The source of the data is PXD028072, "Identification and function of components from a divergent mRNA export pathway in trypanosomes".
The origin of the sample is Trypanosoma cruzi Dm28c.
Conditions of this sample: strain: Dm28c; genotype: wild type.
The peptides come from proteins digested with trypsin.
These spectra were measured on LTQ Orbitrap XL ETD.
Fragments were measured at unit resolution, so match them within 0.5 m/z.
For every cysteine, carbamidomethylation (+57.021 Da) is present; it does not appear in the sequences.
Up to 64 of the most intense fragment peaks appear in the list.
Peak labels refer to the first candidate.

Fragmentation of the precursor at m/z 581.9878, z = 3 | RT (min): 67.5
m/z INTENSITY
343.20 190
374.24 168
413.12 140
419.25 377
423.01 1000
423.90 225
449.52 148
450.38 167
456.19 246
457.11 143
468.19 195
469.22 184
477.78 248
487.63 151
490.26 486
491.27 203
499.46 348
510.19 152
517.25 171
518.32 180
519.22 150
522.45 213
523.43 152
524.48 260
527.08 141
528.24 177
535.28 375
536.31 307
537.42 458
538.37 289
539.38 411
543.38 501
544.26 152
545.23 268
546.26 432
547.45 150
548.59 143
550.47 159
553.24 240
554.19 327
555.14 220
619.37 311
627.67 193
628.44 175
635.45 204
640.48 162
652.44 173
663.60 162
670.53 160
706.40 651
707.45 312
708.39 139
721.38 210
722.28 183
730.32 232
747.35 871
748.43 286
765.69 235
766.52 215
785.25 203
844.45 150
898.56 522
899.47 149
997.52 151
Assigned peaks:
m/z 419.25: y4
m/z 490.26: y5
m/z 619.37: y6
m/z 747.35: y7
m/z 374.24: y7++
m/z 765.69: y14++
m/z 343.20: b3
m/z 670.53: b6
m/z 898.56: b8
m/z 997.52: b9
m/z 499.46: b9++
m/z 663.60: b12++
m/z 730.32: y7-NH3
m/z 539.38: b5-H2O
m/z 652.44: b6-H2O
m/z 491.27: y5 13C
m/z 748.43: y7 13C
m/z 899.47: b8 13C
Shortlist:
- LTQTILDLVQEASNAK (confidence 0.99)
Molecular formula: C75H130N20O27
Calculated mass: 1742.9414 Da
Backbone bonds with an ion: 8 of 15
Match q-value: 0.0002
Observed mass: 1742.942 Da